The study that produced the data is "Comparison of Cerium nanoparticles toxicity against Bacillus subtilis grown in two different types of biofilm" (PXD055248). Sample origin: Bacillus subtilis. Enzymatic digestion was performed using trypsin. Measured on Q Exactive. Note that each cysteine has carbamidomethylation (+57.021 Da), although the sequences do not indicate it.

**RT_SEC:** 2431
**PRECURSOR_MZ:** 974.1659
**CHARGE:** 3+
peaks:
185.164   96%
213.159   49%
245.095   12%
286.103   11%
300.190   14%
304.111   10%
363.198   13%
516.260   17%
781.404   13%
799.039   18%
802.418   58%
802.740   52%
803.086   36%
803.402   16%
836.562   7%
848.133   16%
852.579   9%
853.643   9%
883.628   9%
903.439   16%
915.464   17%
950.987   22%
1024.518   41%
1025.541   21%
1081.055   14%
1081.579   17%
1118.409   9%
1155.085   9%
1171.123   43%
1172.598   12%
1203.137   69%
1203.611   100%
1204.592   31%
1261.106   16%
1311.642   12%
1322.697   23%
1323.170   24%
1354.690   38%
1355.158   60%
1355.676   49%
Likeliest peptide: VISTDPM[Oxidation]IFATIRPNNIQASEKDTSR [fairly high, 90%]
Calculated mass: 2919.4760 Da | Error: -0.1 ppm | Share of listed intensity explained: 39% | Bonds covered: 8 of 25 | From protein: Electron transfer flavoprotein subunit alpha (etfA, P94551) | Residues: 144-169
Fragment ions: 185.16 is a2 | 213.16 is b2 | 286.10 is internal STD-H2O | 300.19 is b3 | 304.11 is internal STD | 363.20 is y3 | 516.26 is b5 | 903.44 is y24^3 | 915.46 is y16^2 | 950.99 is y17^2 | 1024.52 is y18^2 | 1081.06 is y19^2 | 1203.14 is y21^2 | 1354.69 is y24^2